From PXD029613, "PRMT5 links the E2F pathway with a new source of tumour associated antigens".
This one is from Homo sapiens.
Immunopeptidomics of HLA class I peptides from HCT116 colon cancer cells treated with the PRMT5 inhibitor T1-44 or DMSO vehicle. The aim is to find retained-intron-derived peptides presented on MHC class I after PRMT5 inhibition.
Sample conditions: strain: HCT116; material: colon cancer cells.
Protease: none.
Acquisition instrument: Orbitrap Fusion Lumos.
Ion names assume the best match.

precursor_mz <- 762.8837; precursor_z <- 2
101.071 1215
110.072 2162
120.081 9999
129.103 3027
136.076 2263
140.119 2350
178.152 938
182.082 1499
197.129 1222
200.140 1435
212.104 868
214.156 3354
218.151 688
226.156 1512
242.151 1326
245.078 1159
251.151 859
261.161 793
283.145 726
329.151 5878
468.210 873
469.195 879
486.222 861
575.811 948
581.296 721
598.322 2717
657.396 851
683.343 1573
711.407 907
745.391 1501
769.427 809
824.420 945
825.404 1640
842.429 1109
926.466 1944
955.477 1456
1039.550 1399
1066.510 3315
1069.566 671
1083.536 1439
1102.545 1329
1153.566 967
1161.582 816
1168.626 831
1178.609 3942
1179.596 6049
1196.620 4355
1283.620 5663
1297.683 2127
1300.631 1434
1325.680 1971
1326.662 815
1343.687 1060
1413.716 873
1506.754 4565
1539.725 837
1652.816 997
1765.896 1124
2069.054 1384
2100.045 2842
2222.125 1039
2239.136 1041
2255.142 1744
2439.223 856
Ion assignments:
mz,ion
101.071,a1
120.081,immonium F
136.076,immonium Y
182.082,y1
214.156,a2
242.151,b2
245.078,DE internal
261.161,LF internal
329.151,y2
468.210,b4-H2O
469.195,b4-NH3
486.222,b4
581.296,b5-H2O
683.343,y6
824.420,b7-H2O
825.404,b7-NH3
842.429,b7
926.466,y8
1039.550,y9
1066.510,b10-NH3
1083.536,b10
1168.626,a11
1178.609,b11-H2O
1179.596,b11-NH3
1196.620,b11
1283.620,y11
1325.680,b12-H2O
1326.662,b12-NH3
1343.687,b12
Proposed peptides:
1. QIDEIKDPSGLFY [secure]
Calculated mass: 1523.7508 Da
Precursor error: +1.4 ppm
Share of listed intensity explained: 58%
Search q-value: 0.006
Organism: Homo sapiens
Order not fixed by the main ion series: Q1-I2, D3-E4, K6-D7, P8-G10